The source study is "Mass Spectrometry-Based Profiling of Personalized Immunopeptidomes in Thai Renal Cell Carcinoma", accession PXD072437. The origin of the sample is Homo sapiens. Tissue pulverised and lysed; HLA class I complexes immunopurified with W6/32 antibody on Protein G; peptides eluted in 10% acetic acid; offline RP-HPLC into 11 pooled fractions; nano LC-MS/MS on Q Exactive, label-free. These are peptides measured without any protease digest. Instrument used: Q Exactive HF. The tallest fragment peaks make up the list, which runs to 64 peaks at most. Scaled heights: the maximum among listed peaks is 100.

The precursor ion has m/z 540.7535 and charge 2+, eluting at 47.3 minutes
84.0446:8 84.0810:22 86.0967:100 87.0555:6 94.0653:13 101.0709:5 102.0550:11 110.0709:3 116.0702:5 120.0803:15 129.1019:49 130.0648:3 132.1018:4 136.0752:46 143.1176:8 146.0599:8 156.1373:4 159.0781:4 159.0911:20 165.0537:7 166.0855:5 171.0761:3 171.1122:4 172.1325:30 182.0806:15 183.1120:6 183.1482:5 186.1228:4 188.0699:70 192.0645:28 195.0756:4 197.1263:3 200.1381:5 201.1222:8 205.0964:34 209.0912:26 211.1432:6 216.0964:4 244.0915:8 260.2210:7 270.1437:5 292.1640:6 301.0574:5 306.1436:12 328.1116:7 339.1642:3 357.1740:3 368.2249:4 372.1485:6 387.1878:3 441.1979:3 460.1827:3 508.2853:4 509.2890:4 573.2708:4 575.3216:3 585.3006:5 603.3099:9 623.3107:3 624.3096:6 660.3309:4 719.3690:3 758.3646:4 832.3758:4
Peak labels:
205.0964,y1
306.1436,y2
719.3690,y6
603.3099,b5
660.3309,b6
460.1827,y4-H2O
585.3006,b5-H2O
84.0446,a1
171.0761,a2
575.3216,a5
387.1878,int. IGDT
84.0810,immonium K-NH3
86.0967,immonium L/I
101.0709,immonium Q
136.0752,immonium Y
159.0911,immonium W
Possible peptides:
1) (-17.03)-QSYKIGDTW	99%
Mods: cyclisation to pyroglutamate on the N-terminus; Monoisotopic mass: 1079.4924 Da; Share of listed intensity explained: 38%; Bonds covered: 5 of 8; Protein's organism: Homo sapiens; Residues the ladder does not order: Q1-Y3, K4-I5